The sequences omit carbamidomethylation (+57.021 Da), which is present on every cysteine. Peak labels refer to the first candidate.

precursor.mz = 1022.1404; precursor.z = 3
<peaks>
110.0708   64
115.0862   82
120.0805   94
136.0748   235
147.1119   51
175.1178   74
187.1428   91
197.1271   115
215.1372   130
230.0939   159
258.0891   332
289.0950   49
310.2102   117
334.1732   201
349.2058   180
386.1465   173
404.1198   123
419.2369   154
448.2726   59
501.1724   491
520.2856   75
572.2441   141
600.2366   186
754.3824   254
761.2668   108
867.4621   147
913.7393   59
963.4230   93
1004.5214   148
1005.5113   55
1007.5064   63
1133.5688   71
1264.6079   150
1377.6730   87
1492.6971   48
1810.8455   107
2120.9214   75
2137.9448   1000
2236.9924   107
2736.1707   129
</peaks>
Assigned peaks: 175.12 = y(1) +R, 419.24 = y(3) +PF, 520.29 = y(4) +T, 334.17 = y(5)++ +F, 754.38 = y(6) +S, 867.46 = y(7) +L, 1004.52 = y(8) +H, 1133.57 = y(9) +E, 1264.61 = y(10) +M, 1377.67 = y(11) +I, 1492.70 = y(12) +D, 1810.85 = y(15) +GNF, 2137.94 = y(18) +PDD, 2236.99 = y(19) +V, 215.14 = b(2) +LT, 2120.92 = y(18)-NH3, 197.13 = b(2)-H2O, 310.21 = b(3)-H2O, 187.14 = a(2), 230.09 = int PC-CO, 258.09 = int PC, 289.10 = int CQ, 386.15 = int PCQ, 404.12 = int CQD, 501.17 = int PCQD, 600.24 = int PCQDV, 110.07 = immonium H, 120.08 = immonium F
Top hit: LTIPCQDVPDDGNFDIMEHLSFTPFR (confident)
Modified residues: only the fixed ones
Chemical formula: C136H202N34O43S2
Theoretical neutral mass: 3063.4106 Da
Matched intensity: 79%
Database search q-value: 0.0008
Observed mass: 3063.399 Da

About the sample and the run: The digesting enzyme was trypsin. Analysis was carried out on Q Exactive. Note that fragments of known charge are reported as if singly charged.